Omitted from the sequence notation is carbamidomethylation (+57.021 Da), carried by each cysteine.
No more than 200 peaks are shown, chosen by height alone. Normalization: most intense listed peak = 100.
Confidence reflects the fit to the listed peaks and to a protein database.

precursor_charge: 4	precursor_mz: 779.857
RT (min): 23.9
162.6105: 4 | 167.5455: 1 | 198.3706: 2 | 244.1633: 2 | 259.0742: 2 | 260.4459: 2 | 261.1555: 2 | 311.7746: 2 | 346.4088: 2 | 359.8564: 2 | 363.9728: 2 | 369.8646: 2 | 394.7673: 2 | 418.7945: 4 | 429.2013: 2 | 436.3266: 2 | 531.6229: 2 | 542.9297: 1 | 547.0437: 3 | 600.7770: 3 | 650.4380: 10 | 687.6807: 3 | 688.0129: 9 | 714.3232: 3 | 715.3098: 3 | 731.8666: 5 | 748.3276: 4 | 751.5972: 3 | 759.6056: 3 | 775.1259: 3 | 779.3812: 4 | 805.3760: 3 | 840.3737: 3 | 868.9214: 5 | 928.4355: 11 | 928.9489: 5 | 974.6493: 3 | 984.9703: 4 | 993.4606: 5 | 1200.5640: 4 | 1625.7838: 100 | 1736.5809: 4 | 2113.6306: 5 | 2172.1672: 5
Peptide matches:
1. QKGEAEEVQM(ox)DTEPTVQNEGRPEEQNK [60%]
Observed mass: 3115.399 Da
Matched peaks: y14 1625.7838 | y16(2+) 928.4355 | y15-H2O(2+) 868.9214 | y10 1200.5640 | y10(2+) 600.7770 | y2 261.1555

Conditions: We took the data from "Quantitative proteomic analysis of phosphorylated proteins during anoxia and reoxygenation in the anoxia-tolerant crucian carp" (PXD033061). The sample was taken from Carassius carassius. Brain tissue lysed, acetone-precipitated, reduced, alkylated and trypsin-digested; phosphopeptides enriched on TiO2; nano-LC C18 50 cm, 180 min gradient; Q Exactive data-dependent top-10 HCD, label-free quantitation. Sample details: material: brain; extract: phosphopeptides (TiO2 enrichment). Enzymatic digestion was performed using trypsin. Mass spectrometer used: Q Exactive.